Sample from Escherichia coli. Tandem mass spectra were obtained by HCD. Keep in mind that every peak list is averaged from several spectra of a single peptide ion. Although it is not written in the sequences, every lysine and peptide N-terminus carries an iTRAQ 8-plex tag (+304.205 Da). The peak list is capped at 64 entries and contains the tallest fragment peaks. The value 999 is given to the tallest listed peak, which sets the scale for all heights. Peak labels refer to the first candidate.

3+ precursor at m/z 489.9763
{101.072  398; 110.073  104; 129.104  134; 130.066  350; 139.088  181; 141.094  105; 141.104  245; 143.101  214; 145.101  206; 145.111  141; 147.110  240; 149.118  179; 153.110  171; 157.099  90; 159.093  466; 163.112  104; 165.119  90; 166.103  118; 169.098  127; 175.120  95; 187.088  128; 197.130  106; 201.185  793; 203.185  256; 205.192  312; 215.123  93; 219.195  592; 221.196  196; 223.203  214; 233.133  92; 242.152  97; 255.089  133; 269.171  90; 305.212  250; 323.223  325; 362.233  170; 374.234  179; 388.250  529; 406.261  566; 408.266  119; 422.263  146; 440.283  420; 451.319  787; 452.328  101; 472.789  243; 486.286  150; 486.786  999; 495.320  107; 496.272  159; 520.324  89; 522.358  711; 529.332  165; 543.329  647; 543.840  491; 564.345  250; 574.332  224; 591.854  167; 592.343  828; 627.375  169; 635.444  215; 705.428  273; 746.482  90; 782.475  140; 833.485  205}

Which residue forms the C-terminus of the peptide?
Lysine, i.e. K.

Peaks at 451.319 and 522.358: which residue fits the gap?
Difference 71.039, in line with alanine (A) (residue mass 71.037).

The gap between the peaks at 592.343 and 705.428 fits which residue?
Peak-to-peak difference 113.085; matches leucine or isoleucine (L/I), residue mass 113.084.

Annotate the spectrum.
{"y(1)": 451.319, "y(2)": 522.358, "y(3)": 635.444, "b(1)": 406.261, "b(2)": 592.343, "b(3)": 705.428, "b(4)": 833.485, "y(4)-NH3": 746.482, "b(2)-H2O": 574.332, "a(2)": 564.345, "Q immonium": 101.072, "W immonium": 159.093, "intact tag": 305.212, "y(1) 13C": 452.328}

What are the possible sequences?
TWIQLAK (99%)

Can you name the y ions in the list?
y1, y2 and y3.